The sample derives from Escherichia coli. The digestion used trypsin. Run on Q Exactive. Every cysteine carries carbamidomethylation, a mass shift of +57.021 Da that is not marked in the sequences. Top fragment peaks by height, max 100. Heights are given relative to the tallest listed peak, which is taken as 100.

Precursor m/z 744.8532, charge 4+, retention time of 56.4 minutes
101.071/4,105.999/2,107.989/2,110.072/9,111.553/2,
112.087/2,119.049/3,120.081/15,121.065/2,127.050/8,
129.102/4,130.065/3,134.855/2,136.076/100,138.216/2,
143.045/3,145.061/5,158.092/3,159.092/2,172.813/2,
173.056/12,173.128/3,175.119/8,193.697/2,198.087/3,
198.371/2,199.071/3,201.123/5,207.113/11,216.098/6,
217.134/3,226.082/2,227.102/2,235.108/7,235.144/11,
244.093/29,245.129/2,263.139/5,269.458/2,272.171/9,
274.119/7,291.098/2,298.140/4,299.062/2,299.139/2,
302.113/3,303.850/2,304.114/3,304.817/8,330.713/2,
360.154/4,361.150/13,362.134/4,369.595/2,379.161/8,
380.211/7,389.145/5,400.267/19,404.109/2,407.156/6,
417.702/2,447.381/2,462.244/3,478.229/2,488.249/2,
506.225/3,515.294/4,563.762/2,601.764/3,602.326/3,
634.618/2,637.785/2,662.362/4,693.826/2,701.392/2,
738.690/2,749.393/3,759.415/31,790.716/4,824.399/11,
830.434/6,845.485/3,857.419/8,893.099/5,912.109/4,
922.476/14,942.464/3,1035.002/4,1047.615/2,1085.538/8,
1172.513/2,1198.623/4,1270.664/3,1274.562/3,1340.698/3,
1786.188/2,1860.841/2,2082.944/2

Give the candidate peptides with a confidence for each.
GDAYVTSDVGQHQMFAALYYPFDKPR (0.99)

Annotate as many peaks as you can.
{"imm. Q": 101.071, "imm. H": 110.072, "imm. R-NH3": 112.087, "imm. F": 120.081, "imm. Y": 136.076, "a2": 145.061, "y1-NH3": 158.092, "b2": 173.056, "internal VT-CO": 173.128, "y1": 175.119, "internal VT": 201.123, "internal AY-CO": 207.113, "a3": 216.098, "internal PF-CO": 217.134, "b3-H2O": 226.082, "internal AY": 235.108, "internal YV-CO": 235.144, "b3": 244.093, "internal PF": 245.129, "internal YV": 263.139, "y2": 272.171, "internal TSD": 304.114, "internal PFD": 360.154, "a4": 379.161, "y6^2": 380.211, "b4-H2O": 389.145, "y3": 400.267, "b4": 407.156, "a5": 478.229, "internal PFDK": 488.249, "b5": 506.225, "y4": 515.294, "y5": 662.362, "y6": 759.415, "y20^3": 790.716, "y21^3": 824.399, "y22^3": 857.419, "y7": 922.476, "y15^2": 942.464, "y17^2": 1035.002, "y8": 1085.538, "y9": 1198.623, "y11": 1340.698}

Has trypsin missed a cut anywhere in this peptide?
None.

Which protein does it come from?
Acetolactate synthase isozyme 3 large subunit (ilvI, P00893), residues 387 to 412.

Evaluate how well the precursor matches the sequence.
Expected m/z 744.8551; deviation -2.5 ppm.

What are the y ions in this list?
y1, y2, y3, y4, y5, y6, y7, y8, y9, y11, y15, y17, y20, y21 and y22.